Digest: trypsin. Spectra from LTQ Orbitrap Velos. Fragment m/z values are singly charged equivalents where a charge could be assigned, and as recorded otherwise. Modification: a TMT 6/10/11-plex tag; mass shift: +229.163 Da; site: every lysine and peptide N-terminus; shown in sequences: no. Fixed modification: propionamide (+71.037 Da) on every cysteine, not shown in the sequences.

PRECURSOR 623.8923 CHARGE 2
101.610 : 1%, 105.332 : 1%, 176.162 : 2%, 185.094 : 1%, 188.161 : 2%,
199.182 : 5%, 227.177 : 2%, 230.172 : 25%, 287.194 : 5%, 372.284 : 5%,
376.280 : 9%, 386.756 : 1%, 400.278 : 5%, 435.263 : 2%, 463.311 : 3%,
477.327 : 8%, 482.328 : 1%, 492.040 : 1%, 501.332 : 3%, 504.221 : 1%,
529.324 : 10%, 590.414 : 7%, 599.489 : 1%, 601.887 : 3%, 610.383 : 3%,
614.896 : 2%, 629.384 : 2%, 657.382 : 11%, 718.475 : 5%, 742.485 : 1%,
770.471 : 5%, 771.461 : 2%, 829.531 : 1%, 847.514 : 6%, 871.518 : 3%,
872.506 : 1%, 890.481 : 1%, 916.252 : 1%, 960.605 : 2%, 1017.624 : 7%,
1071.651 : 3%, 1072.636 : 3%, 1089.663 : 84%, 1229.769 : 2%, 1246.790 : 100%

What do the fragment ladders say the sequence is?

A neutral mass of 1245.770 Da follows from the precursor at m/z 623.8923 with charge 2+.

y-ion series, C-terminus onward, starting at 19.018 (water plus a proton):
y1 376.280: +357.262 = K(+229.16)
y2 477.327: +101.047 = T
y3 590.414: +113.087 = L/I
y4 718.475: +128.061 = Q
y5 847.514: +129.039 = E
y6 960.605: +113.091 = L/I
The gap from the last y ion to the whole peptide (MH+) is 286.17, which corresponds to G with the terminal +229.16

b series, N-terminal end first, starting from the mass of a proton (1.007):
b1 287.194: +286.187 = G with the terminal +229.16
b2 400.278: +113.084 = L/I
b3 529.324: +129.046 = E
b4 657.382: +128.058 = Q
b5 770.471: +113.089 = L/I
b6 871.518: +101.047 = T
Remaining mass between the last b ion and MH+ - H2O: 357.25 = K(+229.16)

GLEQLTK, calculated mass 1245.770 Da, is the peptide that was matched. The steps do not tell L from I, so the letters chosen there are not shown by the ladders.

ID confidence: 0.99
Fragment assignments: 230.172: intact tag, 287.194: b1+, 372.284: a2+, 376.280: y1+, 400.278: b2+, 477.327: y2+, 501.332: a3+, 529.324: b3+, 590.414: y3+, 614.896: p-H2O++, 629.384: a4+, 657.382: b4+, 718.475: y4+, 770.471: b5+, 847.514: y5+, 871.518: b6+, 960.605: y6+, 1246.790: p+